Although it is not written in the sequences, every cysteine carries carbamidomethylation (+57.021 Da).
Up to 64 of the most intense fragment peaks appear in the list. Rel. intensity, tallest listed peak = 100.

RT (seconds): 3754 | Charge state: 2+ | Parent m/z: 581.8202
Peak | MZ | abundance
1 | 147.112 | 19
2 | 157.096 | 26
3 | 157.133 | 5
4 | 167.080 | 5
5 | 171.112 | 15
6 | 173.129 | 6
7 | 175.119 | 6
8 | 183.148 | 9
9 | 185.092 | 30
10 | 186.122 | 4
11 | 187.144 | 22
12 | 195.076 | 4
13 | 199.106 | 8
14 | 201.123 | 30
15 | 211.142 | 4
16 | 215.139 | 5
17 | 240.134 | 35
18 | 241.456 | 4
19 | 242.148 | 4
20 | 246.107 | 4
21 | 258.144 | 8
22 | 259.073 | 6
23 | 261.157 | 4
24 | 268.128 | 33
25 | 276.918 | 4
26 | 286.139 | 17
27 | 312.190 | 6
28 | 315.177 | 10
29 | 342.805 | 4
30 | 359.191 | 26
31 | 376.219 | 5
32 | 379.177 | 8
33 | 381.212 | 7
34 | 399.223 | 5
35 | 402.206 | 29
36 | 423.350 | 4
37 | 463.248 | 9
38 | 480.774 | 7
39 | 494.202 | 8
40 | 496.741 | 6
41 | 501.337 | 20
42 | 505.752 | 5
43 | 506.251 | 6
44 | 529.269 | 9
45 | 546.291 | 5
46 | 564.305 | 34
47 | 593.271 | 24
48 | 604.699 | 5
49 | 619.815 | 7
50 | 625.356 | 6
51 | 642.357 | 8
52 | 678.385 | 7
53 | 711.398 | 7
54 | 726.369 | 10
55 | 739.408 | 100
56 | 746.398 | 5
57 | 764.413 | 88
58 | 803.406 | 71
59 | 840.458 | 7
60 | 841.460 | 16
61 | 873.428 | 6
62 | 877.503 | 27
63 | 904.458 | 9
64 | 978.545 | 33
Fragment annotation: y1 147.112, a2 157.096, b2-H2O 167.080, int. PT-CO 171.112, b2 185.092, int. TI-CO 187.144, int. PT 199.106, y2-NH3 201.123, int. TI 215.139, int. TSG 246.107, a3 258.144, b3-H2O 268.128, b3 286.139, int. PTI 312.190, y4-NH3 359.191, y4 376.219, b4-H2O 381.212, b4 399.223, y5 463.248, y10-H2O++ 480.774, y6-H2O 546.291, y8-H2O 746.398, y8 764.413, y9 877.503, y10 978.545
Possible identities:
1. SPTISITSGTAK 99%
Mods: none
Mass error: +1.5 ppm
Share of listed intensity explained: 46%
Bonds covered: 6 of 11
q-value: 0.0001
Protein match: Cytochrome c domain-containing protein (Bd2529, Q6MK81)
Position in protein: 237-248
Precursor neutral mass: 1161.626 Da
Probable second peptide in the scan: GTVTPIVDM[Oxidation]GR [z=2] - y1 175.119, y3 379.177, y4 494.202, y5 593.271, y7 803.406, y8 904.458

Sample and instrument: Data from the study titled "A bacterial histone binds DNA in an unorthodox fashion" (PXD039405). Sample conditions: organism: Bdellovibrio bacteriovorus; material: cells; extract: whole cell extract; method: Q Exactive, HCD, 120 min gradient. The sample was digested using trypsin. Fragmentation by HCD.